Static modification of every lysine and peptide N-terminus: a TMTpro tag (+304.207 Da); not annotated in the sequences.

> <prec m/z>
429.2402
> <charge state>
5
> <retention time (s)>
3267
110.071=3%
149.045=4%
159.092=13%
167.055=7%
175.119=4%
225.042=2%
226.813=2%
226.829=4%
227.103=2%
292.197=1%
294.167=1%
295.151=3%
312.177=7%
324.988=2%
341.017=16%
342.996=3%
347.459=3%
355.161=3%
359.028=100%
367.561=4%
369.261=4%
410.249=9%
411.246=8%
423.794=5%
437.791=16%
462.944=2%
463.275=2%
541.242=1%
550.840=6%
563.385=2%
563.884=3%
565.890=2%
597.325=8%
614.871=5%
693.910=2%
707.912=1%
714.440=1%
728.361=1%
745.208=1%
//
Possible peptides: {"KHPEQWMWVHR": "99%"}
Elemental formula: C87[13C]14H150N24[15N]4O21S | Monoisotopic mass: 2141.1602 Da | Explained intensity: 37% | From protein: Lipid A biosynthesis lauroyl acyltransferase (msbB, Q6MMX3) | Location: 278-288 | Taxon: Bdellovibrio bacteriovorus | Precursor neutral mass: 2141.165 Da
Interpreted peaks: 110.071 = imm(H), 159.092 = imm(W), 175.119 = y_1, 292.197 = b_2³⁺, 294.167 = y_2-H2O, 295.151 = y_2-NH3, 312.177 = y_2, 355.161 = int(PEQ), 367.561 = b_4³⁺, 369.261 = b_1²⁺, 410.249 = b_5³⁺, 411.246 = y_3, 437.791 = b_2²⁺, 541.242 = int(PEQW), 550.840 = b_4²⁺, 597.325 = y_4, 614.871 = b_5²⁺, 707.912 = b_6²⁺, 728.361 = y_5

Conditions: Sample from Bdellovibrio bacteriovorus HD100. Sample details: strain: HD100 and K-12 MG1655; material: cell pellet; genotype: wild type; medium: Ca/HEPES buffer. The enzyme used for digestion was trypsin. The mass spectrometer used for acquisition was Orbitrap Fusion Lumos.